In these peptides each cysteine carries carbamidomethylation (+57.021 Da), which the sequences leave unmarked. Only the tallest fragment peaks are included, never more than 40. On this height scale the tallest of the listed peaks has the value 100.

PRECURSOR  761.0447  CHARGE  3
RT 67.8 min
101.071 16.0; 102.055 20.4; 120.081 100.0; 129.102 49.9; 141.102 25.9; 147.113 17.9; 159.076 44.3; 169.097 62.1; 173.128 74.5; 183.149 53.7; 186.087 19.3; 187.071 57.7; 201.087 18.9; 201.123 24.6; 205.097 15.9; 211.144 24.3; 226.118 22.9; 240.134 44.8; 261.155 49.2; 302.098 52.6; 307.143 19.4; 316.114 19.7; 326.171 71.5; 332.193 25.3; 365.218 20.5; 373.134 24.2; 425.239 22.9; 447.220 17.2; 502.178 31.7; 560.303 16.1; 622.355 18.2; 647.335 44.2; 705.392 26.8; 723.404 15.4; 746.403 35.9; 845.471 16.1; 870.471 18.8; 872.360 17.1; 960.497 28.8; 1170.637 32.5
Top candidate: DADAEIEGAPAAPLDVVSLDANK, 99%
Formula: C97H157N25O38; Calculated mass: 2280.1121 Da; Matched intensity: 81%; Bonds covered: 15 of 22; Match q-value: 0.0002; Residues whose order the peaks leave open: D1-A2, I6-A9, P10-A12, P13-L14
Peak assignments: 173.128 -> int(SL-CO), 326.171 -> int(PLD), 169.097 -> int(AP), 187.071 -> b2, 183.149 -> int(PL-CO), 302.098 -> b3, 129.102 -> y1-H2O, 261.155 -> y2, 240.134 -> int(APA), 159.076 -> a2, 647.335 -> y6, 746.403 -> y7, 1170.637 -> y11, 502.178 -> b5, 960.497 -> y9, 141.102 -> int(AP-CO), 332.193 -> y3, 201.123 -> int(SL), 211.144 -> int(PL), 373.134 -> b4, 425.239 -> int(PLDV), 226.118 -> int(GAP), 102.055 -> Imm-E, 316.114 -> int(DAE), 186.087 -> int(AN), 201.087 -> int(AE), 147.113 -> y1, 447.220 -> y4, 872.360 -> b9, 560.303 -> y5, 845.471 -> y8

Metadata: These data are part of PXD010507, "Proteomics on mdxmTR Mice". Organism of origin: Mus musculus. Sample conditions: strain: mdxmTR; material: skeletal muscle. Proteins were cut into peptides with trypsin. Instrument used: Q Exactive.